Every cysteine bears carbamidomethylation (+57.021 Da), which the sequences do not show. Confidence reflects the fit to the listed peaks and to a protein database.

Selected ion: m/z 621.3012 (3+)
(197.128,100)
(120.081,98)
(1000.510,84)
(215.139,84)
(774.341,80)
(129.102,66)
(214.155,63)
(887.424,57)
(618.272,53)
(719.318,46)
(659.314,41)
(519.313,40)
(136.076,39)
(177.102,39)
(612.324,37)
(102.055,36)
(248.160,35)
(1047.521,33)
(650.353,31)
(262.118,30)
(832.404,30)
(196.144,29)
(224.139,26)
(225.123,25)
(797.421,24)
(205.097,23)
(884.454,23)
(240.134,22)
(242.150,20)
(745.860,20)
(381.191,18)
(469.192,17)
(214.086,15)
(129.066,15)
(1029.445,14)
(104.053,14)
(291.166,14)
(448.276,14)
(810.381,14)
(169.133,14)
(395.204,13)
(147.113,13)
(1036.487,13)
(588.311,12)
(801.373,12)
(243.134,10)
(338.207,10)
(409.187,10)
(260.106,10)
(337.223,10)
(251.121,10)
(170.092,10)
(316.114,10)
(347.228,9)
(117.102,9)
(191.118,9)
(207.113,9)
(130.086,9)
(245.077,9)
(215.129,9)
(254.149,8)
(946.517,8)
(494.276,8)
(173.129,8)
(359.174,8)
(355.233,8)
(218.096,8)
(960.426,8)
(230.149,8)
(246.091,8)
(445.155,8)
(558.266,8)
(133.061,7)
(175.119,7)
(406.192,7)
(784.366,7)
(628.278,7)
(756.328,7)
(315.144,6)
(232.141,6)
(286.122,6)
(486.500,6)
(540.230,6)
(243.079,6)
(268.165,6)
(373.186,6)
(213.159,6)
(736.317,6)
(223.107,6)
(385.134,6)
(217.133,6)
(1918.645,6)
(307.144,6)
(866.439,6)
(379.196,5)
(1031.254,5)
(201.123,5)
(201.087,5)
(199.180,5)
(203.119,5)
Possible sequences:
- EIEDAEKYSFMATVTK (99%)
Modified residues: none | Chemical formula: C82H128N18O29S | Monoisotopic mass: 1860.8815 Da | Matched intensity: 37% | Cleavages seen: 12 of 15 | Measured neutral mass: 1860.882 Da | Residues the ladder does not order: E1-I2, D4-E6
Peak identities: 102.055 is a1, 104.053 is immonium M, 120.081 is immonium F, 129.102 is y1-H2O, 130.086 is y1-NH3, 136.076 is immonium Y, 147.113 is y1, 215.139 is a2, 225.123 is b2-H2O, 230.149 is y2-H2O, 243.134 is b2, 248.160 is y2, 316.114 is int. EDA, 347.228 is y3, 379.196 is int. KYS, 445.155 is int. EDAE, 448.276 is y4, 469.192 is b4-H2O, 519.313 is y5, 540.230 is b5-H2O, 588.311 is y10 2+, 650.353 is y6, 745.860 is y13 2+, 797.421 is y7, 801.373 is y14-H2O 2+, 810.381 is y14 2+, 866.439 is y8-H2O, 884.454 is y8, 960.426 is b8-H2O, 1047.521 is y9

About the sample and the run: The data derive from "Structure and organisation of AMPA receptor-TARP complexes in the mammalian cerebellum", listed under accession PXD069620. The sample was taken from Sus scrofa domesticus. The sample: material: cerebellar synaptosome AMPA receptor complexes; treatment: GluA4 nanobody (Nb74) pull-down. Proteins were proteolysed with trypsin. Spectra were recorded on Q Exactive Plus using HCD fragmentation.